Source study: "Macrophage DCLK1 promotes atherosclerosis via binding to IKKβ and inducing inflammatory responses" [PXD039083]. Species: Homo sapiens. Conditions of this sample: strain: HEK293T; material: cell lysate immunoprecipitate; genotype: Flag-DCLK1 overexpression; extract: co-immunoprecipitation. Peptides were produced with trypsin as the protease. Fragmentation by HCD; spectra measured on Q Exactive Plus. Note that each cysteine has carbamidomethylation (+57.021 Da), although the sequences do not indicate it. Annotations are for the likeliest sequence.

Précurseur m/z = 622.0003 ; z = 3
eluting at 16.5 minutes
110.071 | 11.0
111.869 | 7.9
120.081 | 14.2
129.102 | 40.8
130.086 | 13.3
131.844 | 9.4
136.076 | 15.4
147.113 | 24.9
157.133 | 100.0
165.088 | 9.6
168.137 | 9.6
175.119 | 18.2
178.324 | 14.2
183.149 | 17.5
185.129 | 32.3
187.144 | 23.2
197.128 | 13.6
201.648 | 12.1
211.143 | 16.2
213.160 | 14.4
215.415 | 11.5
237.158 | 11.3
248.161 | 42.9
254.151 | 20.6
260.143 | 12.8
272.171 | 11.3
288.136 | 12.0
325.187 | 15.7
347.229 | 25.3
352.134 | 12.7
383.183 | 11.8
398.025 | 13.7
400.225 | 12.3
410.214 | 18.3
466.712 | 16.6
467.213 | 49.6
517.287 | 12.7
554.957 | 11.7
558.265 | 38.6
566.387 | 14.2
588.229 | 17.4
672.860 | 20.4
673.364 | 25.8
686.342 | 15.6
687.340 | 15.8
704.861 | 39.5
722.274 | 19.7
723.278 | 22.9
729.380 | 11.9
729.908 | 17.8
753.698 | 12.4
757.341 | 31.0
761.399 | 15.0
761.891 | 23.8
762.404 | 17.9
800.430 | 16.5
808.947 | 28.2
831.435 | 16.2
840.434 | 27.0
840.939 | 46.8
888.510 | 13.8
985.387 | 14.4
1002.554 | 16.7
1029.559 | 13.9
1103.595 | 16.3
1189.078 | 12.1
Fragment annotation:
y1: 147.11
y2: 248.16
y3: 347.23
y8: 888.51
y9: 1002.55
y10: 1103.60
y13^2: 704.86
y16^2: 840.43
b2: 185.13
b8: 761.40
y1-H2O: 129.10
y1-NH3: 130.09
y13-CH4SO^2: 672.86
y16-H2O^2: 831.44
b4-H2O: 325.19
a2: 157.13
y13-CH4SO^2 M+1: 673.36
y16^2 M+1: 840.94
Peptide matches: {"ALGTLGM[Oxidation]TTNEKGQVVTK": 0.90}
Modifications: oxidation on M7; Formula: C78H138N22O28S; Precursor mass error: +1.0 ppm; Explained intensity: 40%; Order not shown by the fragments: A1-L2, G3-L5, G6-T8, E11-V15